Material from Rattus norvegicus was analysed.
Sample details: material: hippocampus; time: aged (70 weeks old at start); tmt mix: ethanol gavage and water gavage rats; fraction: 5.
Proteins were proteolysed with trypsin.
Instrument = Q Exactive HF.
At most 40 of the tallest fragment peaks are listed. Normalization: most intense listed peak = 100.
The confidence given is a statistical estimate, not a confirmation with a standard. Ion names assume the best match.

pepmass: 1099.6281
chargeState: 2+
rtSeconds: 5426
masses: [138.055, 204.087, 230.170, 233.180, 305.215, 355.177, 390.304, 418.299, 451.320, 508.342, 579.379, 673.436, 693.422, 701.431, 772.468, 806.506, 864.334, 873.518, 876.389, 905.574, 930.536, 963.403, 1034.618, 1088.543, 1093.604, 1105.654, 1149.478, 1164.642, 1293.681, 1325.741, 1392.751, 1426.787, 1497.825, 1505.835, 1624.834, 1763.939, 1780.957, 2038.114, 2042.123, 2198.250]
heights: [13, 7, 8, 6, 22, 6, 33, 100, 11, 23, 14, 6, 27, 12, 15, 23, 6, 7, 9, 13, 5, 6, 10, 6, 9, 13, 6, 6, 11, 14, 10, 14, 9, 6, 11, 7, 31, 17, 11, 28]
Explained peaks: 305.22 intact tag | 355.18 internal-PWA | 390.30 a1 | 418.30 b1 | 451.32 y1 | 508.34 y2 | 579.38 y3 | 673.44 a3 | 693.42 y4 | 701.43 b3 | 772.47 b4 | 806.51 y5 | 873.52 b5 | 905.57 y6 | 930.54 b6 | 1034.62 y7 | 1093.60 b7 | 1105.65 y8 | 1164.64 b8 | 1293.68 b9 | 1325.74 y10 | 1392.75 b10 | 1426.79 y11 | 1497.83 y12 | 1505.84 b11 | 1763.94 y14-NH3 | 1780.96 y14 | 2198.25 precursor
Interpretation: (+304.21)-LPWATGYAEVINAGK(+304.21)
Confidence: near certain, 99%
Mods: a TMTpro tag on the N-terminus and a TMTpro tag on K15; Formula: C90[13C]14H162N20[15N]4O27; Mass error: +1.1 ppm; Explained intensity: 82%; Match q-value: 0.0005; Species: Rattus norvegicus; Measured neutral mass: 2197.242 Da; Residues the ladder does not order: P2-W3